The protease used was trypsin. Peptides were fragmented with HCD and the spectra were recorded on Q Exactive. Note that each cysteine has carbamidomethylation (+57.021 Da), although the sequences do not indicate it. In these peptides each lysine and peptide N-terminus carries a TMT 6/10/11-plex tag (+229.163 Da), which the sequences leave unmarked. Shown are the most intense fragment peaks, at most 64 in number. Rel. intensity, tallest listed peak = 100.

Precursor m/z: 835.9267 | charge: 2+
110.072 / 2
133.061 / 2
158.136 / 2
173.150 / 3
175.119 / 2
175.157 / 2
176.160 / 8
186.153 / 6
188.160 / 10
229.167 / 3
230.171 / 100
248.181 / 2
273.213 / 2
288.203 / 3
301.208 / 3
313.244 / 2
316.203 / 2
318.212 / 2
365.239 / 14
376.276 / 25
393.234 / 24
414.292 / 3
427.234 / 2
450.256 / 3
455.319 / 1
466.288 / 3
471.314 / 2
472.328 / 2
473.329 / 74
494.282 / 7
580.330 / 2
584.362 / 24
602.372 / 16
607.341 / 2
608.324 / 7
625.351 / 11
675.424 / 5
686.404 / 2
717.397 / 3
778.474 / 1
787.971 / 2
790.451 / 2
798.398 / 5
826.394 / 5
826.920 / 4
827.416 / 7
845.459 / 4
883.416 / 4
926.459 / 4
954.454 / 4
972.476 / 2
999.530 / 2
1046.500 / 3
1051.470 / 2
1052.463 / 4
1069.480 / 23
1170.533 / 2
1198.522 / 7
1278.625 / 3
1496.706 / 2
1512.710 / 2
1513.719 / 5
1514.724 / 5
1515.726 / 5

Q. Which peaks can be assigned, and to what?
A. 230.171: intact tag, 365.239: a1, 376.276: y1, 393.234: b1, 455.319: y2-H2O, 466.288: a2, 473.329: y2, 494.282: b2, 580.330: a3, 584.362: y3-H2O, 602.372: y3, 608.324: b3, 717.397: y4, 798.398: a4, 826.394: b4, 826.920: prec-H2O++, 827.416: prec-NH3++, 845.459: y6, 883.416: b5, 926.459: a6, 954.454: b6, 1046.500: y7-NH3, 1051.470: b7-H2O, 1052.463: b7-NH3, 1069.480: b7, 1170.533: a8, 1198.522: b8, 1278.625: y9

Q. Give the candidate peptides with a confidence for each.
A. YTNW[+31.9898]GADEPK (fairly confident, 90%)